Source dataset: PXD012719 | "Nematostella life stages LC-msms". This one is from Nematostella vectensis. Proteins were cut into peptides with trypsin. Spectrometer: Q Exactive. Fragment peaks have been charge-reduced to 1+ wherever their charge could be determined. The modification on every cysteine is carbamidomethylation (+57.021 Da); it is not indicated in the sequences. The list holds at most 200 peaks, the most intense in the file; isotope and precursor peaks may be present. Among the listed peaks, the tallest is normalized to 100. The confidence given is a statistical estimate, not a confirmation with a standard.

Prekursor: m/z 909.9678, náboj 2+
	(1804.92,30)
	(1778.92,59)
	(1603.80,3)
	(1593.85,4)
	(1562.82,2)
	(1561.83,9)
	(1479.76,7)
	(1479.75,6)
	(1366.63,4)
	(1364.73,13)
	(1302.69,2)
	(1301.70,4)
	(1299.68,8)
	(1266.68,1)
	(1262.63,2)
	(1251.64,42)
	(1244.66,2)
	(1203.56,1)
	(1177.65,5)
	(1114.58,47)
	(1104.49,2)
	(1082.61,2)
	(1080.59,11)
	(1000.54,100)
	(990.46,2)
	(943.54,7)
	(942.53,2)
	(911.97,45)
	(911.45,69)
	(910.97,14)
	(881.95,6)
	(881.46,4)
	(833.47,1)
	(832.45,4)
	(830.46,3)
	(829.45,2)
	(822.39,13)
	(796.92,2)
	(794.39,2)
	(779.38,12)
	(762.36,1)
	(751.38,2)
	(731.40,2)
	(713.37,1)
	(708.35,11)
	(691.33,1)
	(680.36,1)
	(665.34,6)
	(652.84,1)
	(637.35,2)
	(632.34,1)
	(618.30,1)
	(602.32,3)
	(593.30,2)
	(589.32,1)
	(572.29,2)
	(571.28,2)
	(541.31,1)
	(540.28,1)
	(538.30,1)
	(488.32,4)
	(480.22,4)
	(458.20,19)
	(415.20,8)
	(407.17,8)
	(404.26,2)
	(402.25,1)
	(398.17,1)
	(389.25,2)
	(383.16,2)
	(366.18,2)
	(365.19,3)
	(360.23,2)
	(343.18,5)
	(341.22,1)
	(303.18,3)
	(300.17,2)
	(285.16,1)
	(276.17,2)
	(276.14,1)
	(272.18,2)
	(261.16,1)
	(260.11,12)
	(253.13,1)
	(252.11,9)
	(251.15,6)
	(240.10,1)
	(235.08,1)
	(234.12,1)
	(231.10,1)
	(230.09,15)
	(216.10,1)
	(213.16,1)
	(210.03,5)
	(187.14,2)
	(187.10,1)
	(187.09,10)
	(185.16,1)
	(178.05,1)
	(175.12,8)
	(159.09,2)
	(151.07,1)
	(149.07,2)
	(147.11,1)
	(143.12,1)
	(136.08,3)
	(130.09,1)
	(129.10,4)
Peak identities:
ion	m/z
y1	175.12
y3	303.18
y4	402.25
y6	602.32
y8	829.45
y9	942.53
y12	1299.68
b2	260.11
b3	407.17
immonium Y	136.08
Top candidate: MQFLGYHLNIAEVGAR [highly likely]
Mods: none
Formula: C82H127N23O22S
Monoisotopic mass: 1817.9247 Da
Mass error: -2.0 ppm
Protein match: Vitellogenin (NEMVEDRAFT_v1g205229, A7S177)
Location: 752-767
Measured neutral mass: 1817.921 Da